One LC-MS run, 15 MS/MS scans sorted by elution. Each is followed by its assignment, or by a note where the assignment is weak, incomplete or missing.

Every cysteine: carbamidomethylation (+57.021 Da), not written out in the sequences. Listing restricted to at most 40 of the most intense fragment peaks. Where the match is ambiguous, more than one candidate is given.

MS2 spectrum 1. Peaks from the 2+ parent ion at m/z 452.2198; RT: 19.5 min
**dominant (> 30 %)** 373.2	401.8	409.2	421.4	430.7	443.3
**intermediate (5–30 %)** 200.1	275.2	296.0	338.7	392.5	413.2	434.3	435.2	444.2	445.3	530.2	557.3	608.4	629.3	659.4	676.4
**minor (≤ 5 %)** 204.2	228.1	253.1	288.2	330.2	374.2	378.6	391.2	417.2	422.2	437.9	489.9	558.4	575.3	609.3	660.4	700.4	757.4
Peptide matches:
* (carb)-DHYAVAGK, moderate, 80%
* anything else, very weak, 20%
Annotated peaks: {"204.2": "y2", "275.2": "y3", "296.0": "b2", "373.2": "y7++", "443.3": "precursor-H2O++", "445.3": "y5", "530.2": "b4", "608.4": "y6", "609.3": "y6 M+1", "629.3": "b5", "700.4": "b6", "757.4": "b7"}

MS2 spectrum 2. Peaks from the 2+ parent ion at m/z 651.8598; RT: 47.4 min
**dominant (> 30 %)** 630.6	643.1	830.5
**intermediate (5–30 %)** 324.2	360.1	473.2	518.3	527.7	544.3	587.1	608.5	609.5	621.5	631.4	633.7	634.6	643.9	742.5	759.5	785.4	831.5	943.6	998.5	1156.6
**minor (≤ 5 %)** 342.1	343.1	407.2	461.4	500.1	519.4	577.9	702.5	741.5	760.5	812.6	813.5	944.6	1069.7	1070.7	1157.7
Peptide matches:
* (carb)-STQIAQLGRASK, strong, 85%
* anything else, very weak, 15%
Mods: carbamylation on the N-terminus | Explained intensity: 61% | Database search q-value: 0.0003 | Species: Bacillus subtilis | Stretches of unproven order: T2-Q3
Annotated peaks: {"342.1": "b3-H2O", "360.1": "b3", "461.4": "y4", "473.2": "b4", "518.3": "y5", "519.4": "y5 M+1", "544.3": "b5", "587.1": "y11++", "631.4": "y6", "643.1": "precursor-H2O++", "741.5": "y7-H2O", "742.5": "y7-NH3", "759.5": "y7", "760.5": "y7 M+1", "785.4": "b7", "812.6": "y8-H2O", "813.5": "y8-NH3", "830.5": "y8", "831.5": "y8 M+1", "943.6": "y9", "944.6": "y9 M+1", "998.5": "b9", "1069.7": "b10", "1156.6": "b11", "1157.7": "b11 M+1"}

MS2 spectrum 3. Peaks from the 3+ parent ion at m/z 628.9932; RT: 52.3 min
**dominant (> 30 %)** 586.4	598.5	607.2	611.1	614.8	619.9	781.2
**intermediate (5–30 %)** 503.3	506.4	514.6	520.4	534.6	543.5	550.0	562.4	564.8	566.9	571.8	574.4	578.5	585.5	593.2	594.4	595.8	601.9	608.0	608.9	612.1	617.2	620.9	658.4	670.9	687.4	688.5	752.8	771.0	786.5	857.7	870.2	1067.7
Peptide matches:
* (carb)-GSHGYIQNQGLLAAREK, moderate, 75%
* anything else, very weak, 25%
Annotated peaks: {"503.3": "y4", "543.5": "b10++", "566.9": "y15+++", "574.4": "y5", "614.8": "y11++", "658.4": "b6", "670.9": "y12++", "687.4": "y6", "688.5": "y6 M+1", "752.8": "y13++", "781.2": "y14++", "786.5": "b7", "857.7": "y8", "870.2": "b16++"}

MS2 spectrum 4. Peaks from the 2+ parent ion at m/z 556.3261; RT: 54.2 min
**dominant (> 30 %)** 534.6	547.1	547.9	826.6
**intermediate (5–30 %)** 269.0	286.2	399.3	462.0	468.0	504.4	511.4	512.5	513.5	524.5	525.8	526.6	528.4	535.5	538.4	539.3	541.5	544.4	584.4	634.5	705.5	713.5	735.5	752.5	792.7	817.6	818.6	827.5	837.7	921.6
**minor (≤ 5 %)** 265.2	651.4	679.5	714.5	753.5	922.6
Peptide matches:
* NK(carb)LEPLVQK, weak, 50%
* (carb)-NKLEPLVQK, very weak, 35%
* anything else, very weak, 15%
These differ only in where the modification sits.
Species: Bacillus subtilis
Annotated peaks for the leading candidate: {"286.2": "b2", "399.3": "b3", "511.4": "b4-NH3", "528.4": "b4", "547.1": "precursor-H2O++", "584.4": "y5", "713.5": "y6", "714.5": "y6 M+1", "826.6": "y7", "827.5": "y7 M+1"}

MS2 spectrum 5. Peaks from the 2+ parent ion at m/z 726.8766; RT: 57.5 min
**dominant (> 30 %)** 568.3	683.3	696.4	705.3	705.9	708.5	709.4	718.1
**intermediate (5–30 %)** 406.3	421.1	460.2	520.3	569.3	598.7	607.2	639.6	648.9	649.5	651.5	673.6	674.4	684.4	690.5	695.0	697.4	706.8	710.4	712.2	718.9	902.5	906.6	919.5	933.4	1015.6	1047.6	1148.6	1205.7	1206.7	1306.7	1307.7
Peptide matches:
* (carb)-LTYIRNENTGTK, strong, 90%
Mods: carbamylation on the N-terminus | Explained intensity: 34% | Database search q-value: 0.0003 | Species: Bacillus subtilis | Stretches of unproven order: none
Annotated peaks: {"406.3": "y4", "421.1": "b3", "460.2": "y8++", "520.3": "y5", "598.7": "y10++", "648.9": "y11++", "649.5": "y6", "673.6": "b5-NH3", "690.5": "b5", "718.1": "precursor-H2O++", "902.5": "y8-NH3", "919.5": "y8", "933.4": "b7", "1015.6": "y9-NH3", "1047.6": "b8", "1148.6": "b9", "1205.7": "b10", "1206.7": "b10 M+1", "1306.7": "b11", "1307.7": "b11 M+1"}

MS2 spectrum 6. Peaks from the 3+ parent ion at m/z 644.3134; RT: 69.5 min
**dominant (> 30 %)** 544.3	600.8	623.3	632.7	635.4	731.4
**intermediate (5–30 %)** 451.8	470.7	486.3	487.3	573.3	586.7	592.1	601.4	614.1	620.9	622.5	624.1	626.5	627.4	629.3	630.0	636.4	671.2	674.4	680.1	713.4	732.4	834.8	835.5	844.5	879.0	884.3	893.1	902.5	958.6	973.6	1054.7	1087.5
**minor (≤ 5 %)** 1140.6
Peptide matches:
* (carb)-DGHHVELAANIGTPDDVK, very weak, 25%
* anything else, moderate, 75%
Annotated peaks: {"451.8": "b8++", "487.3": "b9++", "544.3": "b10++", "573.3": "y5", "592.1": "b11-H2O++ or y17+++", "600.8": "b11++", "629.3": "b12++", "674.4": "y6", "680.1": "b13++", "713.4": "y7-H2O", "731.4": "y7", "732.4": "y7 M+1", "844.5": "y8", "893.1": "b17++", "902.5": "b8", "958.6": "y9", "973.6": "b9", "1087.5": "b10"}

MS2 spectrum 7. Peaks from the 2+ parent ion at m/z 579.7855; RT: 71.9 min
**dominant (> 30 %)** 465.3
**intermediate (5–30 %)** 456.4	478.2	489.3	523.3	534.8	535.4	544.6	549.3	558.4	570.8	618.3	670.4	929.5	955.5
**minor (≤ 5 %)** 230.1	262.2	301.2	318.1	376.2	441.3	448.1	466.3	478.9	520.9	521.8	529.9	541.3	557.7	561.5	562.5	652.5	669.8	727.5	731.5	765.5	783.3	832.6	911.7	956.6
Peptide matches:
* (carb)-GEPTLELNDK, strong, 85%
* anything else, very weak, 15%
Mods: carbamylation on the N-terminus | Explained intensity: 71% | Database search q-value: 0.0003 | Species: Bacillus subtilis | Stretches of unproven order: P3-T4, D9-K10
Annotated peaks: {"230.1": "b2", "262.2": "y2", "376.2": "y3", "456.4": "y8-H2O++", "465.3": "y8++", "489.3": "y4", "520.9": "y9-H2O++", "523.3": "b5-H2O", "529.9": "y9++", "541.3": "b5", "570.8": "precursor-H2O++", "618.3": "y5", "670.4": "b6", "731.5": "y6", "783.3": "b7", "929.5": "y8"}

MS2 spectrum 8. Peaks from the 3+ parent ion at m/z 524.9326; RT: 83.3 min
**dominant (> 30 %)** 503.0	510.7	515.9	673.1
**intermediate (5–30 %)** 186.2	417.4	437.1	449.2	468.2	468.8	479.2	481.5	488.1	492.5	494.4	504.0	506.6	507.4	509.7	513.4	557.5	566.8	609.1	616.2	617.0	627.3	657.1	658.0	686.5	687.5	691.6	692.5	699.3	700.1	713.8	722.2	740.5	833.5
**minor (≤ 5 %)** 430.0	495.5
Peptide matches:
* (carb)-GKPDVSIFEHCLK, moderate, 75%
* GK(carb)PDVSIFEHCLK, very weak, 10%
* anything else, very weak, 15%
These differ only in where the modification sits.
Species: Bacillus subtilis
Annotated peaks for the leading candidate: {"417.4": "y6++", "449.2": "y11+++", "557.5": "y4", "627.3": "b6", "673.1": "y11++", "686.5": "y5", "713.8": "b12++", "740.5": "b7", "833.5": "y6"}

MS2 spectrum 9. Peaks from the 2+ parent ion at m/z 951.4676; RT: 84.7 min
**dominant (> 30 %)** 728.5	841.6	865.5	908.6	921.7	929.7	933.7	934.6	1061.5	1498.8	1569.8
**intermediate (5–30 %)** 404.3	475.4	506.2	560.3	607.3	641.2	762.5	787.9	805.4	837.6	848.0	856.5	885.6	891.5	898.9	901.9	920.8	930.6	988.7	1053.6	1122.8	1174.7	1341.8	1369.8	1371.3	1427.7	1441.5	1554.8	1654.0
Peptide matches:
* (carb)-EINSQLLNGQSEAAAGKE, weak, 40%
* anything else, weak, 60%
Annotated peaks: {"404.3": "y4", "475.4": "y5", "728.5": "b6", "762.5": "y8", "841.6": "b7", "856.5": "y17-H2O++", "865.5": "y17++", "1061.5": "y11", "1174.7": "y12", "1427.7": "b13", "1498.8": "b14", "1569.8": "b15"}

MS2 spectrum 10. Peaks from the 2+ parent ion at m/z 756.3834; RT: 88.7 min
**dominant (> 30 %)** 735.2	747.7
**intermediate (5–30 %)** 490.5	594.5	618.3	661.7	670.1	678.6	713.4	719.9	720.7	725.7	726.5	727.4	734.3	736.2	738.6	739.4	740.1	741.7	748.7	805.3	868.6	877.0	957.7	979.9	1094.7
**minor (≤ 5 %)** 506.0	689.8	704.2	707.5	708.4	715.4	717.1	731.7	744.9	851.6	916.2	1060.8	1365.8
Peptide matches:
* (carb)-LNFDSNALYRQK, strong, 90%
Mods: carbamylation on the N-terminus | Explained intensity: 26% | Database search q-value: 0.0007 | Species: Bacillus subtilis | Stretches of unproven order: N2-F3, S5-N6, Y9-Q11
Annotated peaks: {"490.5": "y8++", "594.5": "y4", "678.6": "y11++", "707.5": "y5", "734.3": "b6", "747.7": "precursor-H2O++", "1094.7": "y9", "1365.8": "b11"}

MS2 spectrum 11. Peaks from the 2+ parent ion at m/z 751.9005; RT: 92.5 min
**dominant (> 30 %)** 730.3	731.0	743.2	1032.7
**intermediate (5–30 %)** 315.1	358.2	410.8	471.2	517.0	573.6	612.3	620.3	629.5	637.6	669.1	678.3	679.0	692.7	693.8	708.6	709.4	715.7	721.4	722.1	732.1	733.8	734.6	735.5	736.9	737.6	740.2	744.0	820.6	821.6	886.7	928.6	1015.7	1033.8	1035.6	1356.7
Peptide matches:
* (carb)-GEQLPDLRLQYK, very weak, 30%
* anything else, moderate, 70%
Annotated peaks: {"358.2": "b3", "410.8": "y6++", "471.2": "b4", "517.0": "y8++", "573.6": "y9++", "637.6": "y10++", "679.0": "b11++", "743.2": "precursor-H2O++", "820.6": "y6", "821.6": "y6 M+1", "1015.7": "y8-NH3", "1032.7": "y8", "1033.8": "y8 M+1", "1356.7": "b11"}

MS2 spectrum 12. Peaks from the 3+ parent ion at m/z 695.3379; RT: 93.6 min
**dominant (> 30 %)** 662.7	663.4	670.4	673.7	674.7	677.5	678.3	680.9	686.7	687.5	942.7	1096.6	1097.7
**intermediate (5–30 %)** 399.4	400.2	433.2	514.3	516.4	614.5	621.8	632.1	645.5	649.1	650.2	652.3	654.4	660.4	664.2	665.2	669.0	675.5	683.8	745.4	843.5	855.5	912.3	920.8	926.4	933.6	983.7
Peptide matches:
* TVDTTNISETDFDEVVK(carb)K, very weak, 35%
* anything else, moderate, 65%
Annotated peaks: {"399.4": "y3-H2O or b4-H2O", "516.4": "y4", "632.1": "b6", "645.5": "y5", "662.7": "b12++", "670.4": "y11++", "745.4": "b7", "942.7": "y16++"}

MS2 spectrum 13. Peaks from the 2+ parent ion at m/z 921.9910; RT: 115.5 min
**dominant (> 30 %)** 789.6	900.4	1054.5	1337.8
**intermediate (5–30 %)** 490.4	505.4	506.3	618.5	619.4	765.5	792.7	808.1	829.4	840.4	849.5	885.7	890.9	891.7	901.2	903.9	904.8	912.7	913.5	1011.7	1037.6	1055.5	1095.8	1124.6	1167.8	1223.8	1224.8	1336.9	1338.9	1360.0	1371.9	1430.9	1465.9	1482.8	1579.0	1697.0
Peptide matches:
* (carb)-SEVLPRDVDLSVELTK, moderate, 80%
* anything else, very weak, 20%
Annotated peaks: {"490.4": "y4", "789.6": "y7", "792.7": "y14++", "840.4": "b7", "904.8": "y8", "1037.6": "b9-NH3", "1054.5": "b9", "1055.5": "b9 M+1", "1167.8": "b10", "1336.9": "b12-NH3", "1371.9": "y12", "1465.9": "b13-NH3", "1482.8": "b13", "1579.0": "b14-NH3", "1697.0": "b15"}

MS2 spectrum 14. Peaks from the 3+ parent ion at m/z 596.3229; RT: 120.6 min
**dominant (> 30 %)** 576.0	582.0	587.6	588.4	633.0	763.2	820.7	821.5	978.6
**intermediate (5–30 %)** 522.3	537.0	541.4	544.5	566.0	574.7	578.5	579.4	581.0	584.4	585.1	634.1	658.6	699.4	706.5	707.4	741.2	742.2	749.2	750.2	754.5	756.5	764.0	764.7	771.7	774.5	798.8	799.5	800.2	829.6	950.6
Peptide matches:
* (carb)-ERLAAMTEALNQRIK, very weak, 30%
* anything else, moderate, 70%
Annotated peaks: {"537.0": "y9++", "544.5": "y4", "584.4": "b5", "658.6": "y5", "754.5": "y6-NH3", "764.7": "b13++", "820.7": "b14++"}

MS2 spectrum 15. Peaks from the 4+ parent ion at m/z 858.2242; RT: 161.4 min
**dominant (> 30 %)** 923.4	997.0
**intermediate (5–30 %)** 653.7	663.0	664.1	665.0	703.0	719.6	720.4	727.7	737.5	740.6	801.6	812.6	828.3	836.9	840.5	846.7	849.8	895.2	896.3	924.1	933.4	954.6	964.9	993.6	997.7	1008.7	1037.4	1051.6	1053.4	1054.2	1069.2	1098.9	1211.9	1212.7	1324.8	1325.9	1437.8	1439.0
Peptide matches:
* LIEALDAAEGDLLLFGADQFEVVAASLGALRLK with an M+1 precursor, strong, 85%
* anything else, very weak, 15%
Mods: none | Explained intensity: 50% | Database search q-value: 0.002 | Species: Bacillus subtilis | Stretches of unproven order: L1-L12, G16-D18, Q19-V22, V23-K33
Annotated peaks: {"665.0": "y19+++", "740.6": "y21+++", "801.6": "y15++", "812.6": "b16-H2O++", "923.4": "y18++", "997.0": "y19++", "1053.4": "y20++", "1098.9": "y11", "1211.9": "b12", "1324.8": "b13", "1325.9": "b13 M+1", "1437.8": "b14"}

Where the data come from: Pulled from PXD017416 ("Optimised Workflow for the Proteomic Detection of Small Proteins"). Derived from Bacillus subtilis subsp. subtilis str. 168. The protein sample was treated with trypsin for digestion. Fragmented by CID. Fragments were measured at unit resolution, so match them within 0.5 m/z.